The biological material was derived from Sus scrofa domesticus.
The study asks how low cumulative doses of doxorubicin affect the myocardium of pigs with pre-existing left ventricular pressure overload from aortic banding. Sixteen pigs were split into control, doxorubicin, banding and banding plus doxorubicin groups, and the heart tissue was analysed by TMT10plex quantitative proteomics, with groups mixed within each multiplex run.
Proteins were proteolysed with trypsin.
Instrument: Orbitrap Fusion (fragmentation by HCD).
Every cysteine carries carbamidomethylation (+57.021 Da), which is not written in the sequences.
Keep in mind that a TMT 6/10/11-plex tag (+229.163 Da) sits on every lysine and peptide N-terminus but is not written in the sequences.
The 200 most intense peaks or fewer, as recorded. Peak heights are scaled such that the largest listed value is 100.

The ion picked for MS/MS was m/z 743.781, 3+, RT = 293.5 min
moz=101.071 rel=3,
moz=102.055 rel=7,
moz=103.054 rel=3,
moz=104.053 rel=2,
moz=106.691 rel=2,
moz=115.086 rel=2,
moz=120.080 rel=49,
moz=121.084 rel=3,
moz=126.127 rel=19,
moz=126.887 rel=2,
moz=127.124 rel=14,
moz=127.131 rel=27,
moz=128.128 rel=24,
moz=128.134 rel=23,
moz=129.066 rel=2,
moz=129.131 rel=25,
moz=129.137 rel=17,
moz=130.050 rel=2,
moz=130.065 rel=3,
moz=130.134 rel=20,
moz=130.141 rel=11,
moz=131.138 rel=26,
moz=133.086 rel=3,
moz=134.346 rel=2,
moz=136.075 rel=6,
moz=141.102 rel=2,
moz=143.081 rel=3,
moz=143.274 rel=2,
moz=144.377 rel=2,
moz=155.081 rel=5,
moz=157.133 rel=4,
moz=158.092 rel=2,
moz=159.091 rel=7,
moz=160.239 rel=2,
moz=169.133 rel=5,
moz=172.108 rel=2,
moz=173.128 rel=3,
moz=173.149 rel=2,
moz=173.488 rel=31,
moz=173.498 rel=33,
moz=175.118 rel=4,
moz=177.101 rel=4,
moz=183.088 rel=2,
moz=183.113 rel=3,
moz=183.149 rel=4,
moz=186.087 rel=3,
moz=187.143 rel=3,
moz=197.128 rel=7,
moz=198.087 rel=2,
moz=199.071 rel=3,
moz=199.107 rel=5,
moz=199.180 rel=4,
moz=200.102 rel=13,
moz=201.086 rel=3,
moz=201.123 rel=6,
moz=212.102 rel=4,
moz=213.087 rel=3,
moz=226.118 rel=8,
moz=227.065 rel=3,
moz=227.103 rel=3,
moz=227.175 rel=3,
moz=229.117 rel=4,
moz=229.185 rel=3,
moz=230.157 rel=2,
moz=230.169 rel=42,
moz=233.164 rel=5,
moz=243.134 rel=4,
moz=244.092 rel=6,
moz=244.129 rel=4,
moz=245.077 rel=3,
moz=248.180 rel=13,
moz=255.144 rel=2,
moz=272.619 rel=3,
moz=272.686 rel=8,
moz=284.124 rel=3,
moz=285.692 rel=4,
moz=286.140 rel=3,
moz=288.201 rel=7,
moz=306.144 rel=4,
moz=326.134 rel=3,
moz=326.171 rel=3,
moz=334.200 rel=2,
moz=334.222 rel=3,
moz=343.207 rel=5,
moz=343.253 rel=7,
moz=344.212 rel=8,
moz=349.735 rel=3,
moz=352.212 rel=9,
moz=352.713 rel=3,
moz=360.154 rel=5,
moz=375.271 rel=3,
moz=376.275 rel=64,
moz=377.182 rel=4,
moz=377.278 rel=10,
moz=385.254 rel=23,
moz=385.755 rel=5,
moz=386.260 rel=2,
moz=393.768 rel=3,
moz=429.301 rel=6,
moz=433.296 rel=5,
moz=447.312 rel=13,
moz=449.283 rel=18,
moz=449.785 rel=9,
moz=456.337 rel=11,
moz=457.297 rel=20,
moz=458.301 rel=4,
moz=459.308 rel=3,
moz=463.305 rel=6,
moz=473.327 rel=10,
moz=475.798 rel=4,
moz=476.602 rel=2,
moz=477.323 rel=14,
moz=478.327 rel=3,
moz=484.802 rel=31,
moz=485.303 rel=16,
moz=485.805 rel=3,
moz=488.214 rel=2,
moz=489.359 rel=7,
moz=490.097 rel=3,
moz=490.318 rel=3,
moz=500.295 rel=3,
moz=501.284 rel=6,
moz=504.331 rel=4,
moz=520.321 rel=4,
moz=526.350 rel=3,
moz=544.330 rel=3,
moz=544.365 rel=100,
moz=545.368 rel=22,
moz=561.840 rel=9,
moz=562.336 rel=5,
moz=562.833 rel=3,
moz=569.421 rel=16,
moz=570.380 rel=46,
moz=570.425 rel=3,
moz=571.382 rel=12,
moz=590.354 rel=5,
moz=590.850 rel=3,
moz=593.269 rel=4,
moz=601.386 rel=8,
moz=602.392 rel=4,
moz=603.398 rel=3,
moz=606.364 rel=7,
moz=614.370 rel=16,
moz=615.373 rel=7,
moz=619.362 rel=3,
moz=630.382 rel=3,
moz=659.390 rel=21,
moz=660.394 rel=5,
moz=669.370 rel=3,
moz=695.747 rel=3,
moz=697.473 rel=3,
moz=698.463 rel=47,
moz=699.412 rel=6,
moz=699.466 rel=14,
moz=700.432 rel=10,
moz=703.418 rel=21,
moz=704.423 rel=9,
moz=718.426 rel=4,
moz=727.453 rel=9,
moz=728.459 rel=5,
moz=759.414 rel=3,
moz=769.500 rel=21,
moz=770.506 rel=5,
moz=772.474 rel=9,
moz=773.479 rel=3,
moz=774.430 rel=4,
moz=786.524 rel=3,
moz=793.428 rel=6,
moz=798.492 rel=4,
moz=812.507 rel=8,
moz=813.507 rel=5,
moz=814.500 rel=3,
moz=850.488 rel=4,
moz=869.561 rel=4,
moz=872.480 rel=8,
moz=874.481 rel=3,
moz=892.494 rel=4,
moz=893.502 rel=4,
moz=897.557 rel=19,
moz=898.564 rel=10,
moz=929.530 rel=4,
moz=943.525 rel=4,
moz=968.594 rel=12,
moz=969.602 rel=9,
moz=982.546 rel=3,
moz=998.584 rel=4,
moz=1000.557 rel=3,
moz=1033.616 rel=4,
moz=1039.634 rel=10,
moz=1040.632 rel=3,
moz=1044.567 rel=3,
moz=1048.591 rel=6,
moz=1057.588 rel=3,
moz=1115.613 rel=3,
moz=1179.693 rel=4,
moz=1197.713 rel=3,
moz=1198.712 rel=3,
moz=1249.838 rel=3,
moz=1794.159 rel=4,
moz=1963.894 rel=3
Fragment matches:
376.275 y1 +K
447.312 y2 +A
544.365 y3 +P
272.686 y3^2+
659.390 y4 +D
772.474 y5 +L
343.253 b1 +L
456.337 b2 +L
569.421 b3 +L
698.463 b4 +E
769.500 b5 +A
897.557 b6 +Q
968.594 b7 +A
1039.634 b8 +A
429.301 y2-H2O
526.350 y3-H2O
1179.693 b10-H2O
869.561 a6
226.118 internal-AAT-H2O
244.129 internal-AAT
284.124 internal-DPA
306.144 internal-TGF
326.171 internal-LDP
377.182 internal-ATGF
101.071 imm Q
102.055 imm E
120.080 imm F
230.169 whole tag
126.127 tag reporter
127.124 tag reporter
127.131 tag reporter
128.128 tag reporter
128.134 tag reporter
129.131 tag reporter
129.137 tag reporter
130.134 tag reporter
130.141 tag reporter
131.138 tag reporter
121.084 imm F isotope
377.278 y1 isotope
545.368 y3 isotope
570.425 b3 isotope
660.394 y4 isotope
699.466 b4 isotope
770.506 b5 isotope
773.479 y5 isotope
898.564 b6 isotope
969.602 b7 isotope
1040.632 b8 isotope
Assignment: LLLEAQAATGFLLDPAK (99%)
Mods: only the fixed ones | Backbone bonds with an ion: 13 of 16 | Precursor neutral mass: 2228.321 Da | Order not shown by the fragments: T9-L12